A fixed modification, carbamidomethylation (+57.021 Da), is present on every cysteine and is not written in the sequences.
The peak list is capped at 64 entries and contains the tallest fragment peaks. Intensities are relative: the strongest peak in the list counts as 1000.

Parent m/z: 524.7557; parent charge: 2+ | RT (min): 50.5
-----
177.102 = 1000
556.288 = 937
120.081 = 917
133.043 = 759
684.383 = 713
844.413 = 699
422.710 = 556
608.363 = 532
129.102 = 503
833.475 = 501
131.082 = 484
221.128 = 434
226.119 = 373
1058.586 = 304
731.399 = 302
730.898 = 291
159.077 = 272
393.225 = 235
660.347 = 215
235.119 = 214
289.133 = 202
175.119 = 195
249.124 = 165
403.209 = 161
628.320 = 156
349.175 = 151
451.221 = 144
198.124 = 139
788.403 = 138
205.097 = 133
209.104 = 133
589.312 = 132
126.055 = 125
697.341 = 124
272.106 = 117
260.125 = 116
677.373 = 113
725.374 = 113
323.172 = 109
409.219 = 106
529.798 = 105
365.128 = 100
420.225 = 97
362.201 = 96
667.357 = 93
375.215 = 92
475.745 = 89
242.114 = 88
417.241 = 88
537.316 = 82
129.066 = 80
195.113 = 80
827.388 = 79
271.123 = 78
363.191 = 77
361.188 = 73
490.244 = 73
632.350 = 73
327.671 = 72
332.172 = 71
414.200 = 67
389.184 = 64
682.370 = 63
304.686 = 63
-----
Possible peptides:
1. GFCKYARF: 0.99
Modifications: only the fixed ones | Molecular formula: C49H69N13O11S | Calculated mass: 1047.4960 Da | Mass error: +0.8 ppm | Intensity explained: 43% | Neutral mass: 1047.497 Da | Termini: one end was not made by the enzyme | Stretches of unproven order: G1-F2, A6-F8
What each peak is: y3 393.225; y4 556.288; y5 684.383; y6 844.413; y6²⁺ 422.710; b2 205.097; b3 365.128; y3-H2O 375.215; y5-NH3 667.357; y6-NH3 827.388; y6-NH3²⁺ 414.200; a2 177.102; F immonium 120.081; C(cam) immonium 133.043

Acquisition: Proteolysis: Asp-N. Instrument: Orbitrap Exploris 480, HCD.